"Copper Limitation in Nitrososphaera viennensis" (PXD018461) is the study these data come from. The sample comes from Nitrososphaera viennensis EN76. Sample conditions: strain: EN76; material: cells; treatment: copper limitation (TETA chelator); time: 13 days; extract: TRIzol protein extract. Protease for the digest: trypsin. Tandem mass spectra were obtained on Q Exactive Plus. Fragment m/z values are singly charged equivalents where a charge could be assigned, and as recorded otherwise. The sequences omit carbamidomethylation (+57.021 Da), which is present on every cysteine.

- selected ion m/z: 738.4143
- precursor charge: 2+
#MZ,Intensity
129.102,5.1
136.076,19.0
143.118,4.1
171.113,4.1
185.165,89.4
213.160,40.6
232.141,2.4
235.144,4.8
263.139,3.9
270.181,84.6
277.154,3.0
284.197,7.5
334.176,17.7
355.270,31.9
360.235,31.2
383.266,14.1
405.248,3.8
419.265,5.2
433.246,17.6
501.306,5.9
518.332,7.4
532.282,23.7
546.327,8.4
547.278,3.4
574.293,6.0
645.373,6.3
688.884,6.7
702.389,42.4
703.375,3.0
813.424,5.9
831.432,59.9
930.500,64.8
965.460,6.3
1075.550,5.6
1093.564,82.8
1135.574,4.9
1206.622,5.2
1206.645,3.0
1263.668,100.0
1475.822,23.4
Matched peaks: 360.235 -> y3, 532.282 -> y5, 645.373 -> y6, 702.389 -> y7, 831.432 -> y8, 930.500 -> y9, 1093.564 -> y10, 1206.645 -> y11, 1263.668 -> y12, 688.884 -> y13(2+), 213.160 -> b2, 270.181 -> b3, 383.266 -> b4, 546.327 -> b5, 129.102 -> y1-H2O, 813.424 -> y8-H2O, 1075.550 -> y10-H2O, 185.165 -> a2, 355.270 -> a4, 518.332 -> a5, 1475.822 -> prec, 143.118 -> IG-CO internal, 171.113 -> IG internal, 235.144 -> YV-CO internal, 263.139 -> YV internal, 277.154 -> LY internal, 284.197 -> IGL internal, 334.176 -> GLY internal, 433.246 -> GLYV internal, 136.076 -> immonium Y
First choice: VIGLYVEGLGDGRK
Est. probability: 99%
Not ruled out: none close
Molecular formula: C66H110N18O20; Calculated monoisotopic mass: 1474.8144 Da; Precursor error: -0.2 ppm; Matched intensity: 95%; Source protein: CoA-binding protein (NVIE_003120, A0A060HMT2); Location: 458-471; Neutral mass: 1474.814 Da; Residues the ladder does not order: G10-D11, G12-K14